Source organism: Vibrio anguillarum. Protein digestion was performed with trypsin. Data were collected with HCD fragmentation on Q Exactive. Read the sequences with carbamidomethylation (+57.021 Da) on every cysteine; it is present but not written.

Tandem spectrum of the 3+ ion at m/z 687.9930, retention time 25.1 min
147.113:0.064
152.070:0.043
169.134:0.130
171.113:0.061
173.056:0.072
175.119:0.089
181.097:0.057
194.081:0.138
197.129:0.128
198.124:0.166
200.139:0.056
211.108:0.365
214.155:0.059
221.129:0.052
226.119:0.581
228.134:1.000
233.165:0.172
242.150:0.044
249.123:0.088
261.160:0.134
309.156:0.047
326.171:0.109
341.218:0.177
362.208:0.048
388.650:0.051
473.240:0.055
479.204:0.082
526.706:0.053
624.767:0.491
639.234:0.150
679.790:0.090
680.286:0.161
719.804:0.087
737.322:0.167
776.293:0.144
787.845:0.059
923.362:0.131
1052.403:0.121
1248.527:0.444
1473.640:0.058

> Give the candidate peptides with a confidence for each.
VQLFTPQPVEFHCGCSR
Reliability: 99%

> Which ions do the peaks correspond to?
* 169.134 = PV-CO internal
* 175.119 = y1
* 197.129 = PV internal
* 198.124 = PQ-CO internal
* 200.139 = a2
* 211.108 = b2-NH3
* 214.155 = QL-CO internal
* 221.129 = FT-CO internal
* 226.119 = PQ internal
* 228.134 = b2
* 233.165 = LF-CO internal
* 242.150 = QL internal
* 249.123 = FT internal
* 261.160 = LF internal
* 326.171 = PVE internal
* 341.218 = b3
* 362.208 = LFT internal
* 388.650 = y6^2
* 473.240 = PVEF internal
* 479.204 = y4
* 526.706 = y8^2
* 624.767 = y10^2
* 639.234 = y5
* 679.790 = y11-H2O^2
* 680.286 = y11-NH3^2
* 737.322 = y12^2
* 776.293 = y6
* 787.845 = y13^2
* 923.362 = y7
* 1052.403 = y8
* 1248.527 = y10
* 1473.640 = y12

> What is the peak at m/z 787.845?
The identity of the m/z 787.845 peak is y13^2: the last 13 residues (TPQPVEFHCGCSR), charge 2+.

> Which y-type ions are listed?
y1, y4, y5, y6, y7, y8, y10, y12 and y13.

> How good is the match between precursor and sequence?
theoretical_mz=687.9926; error=+0.5 ppm.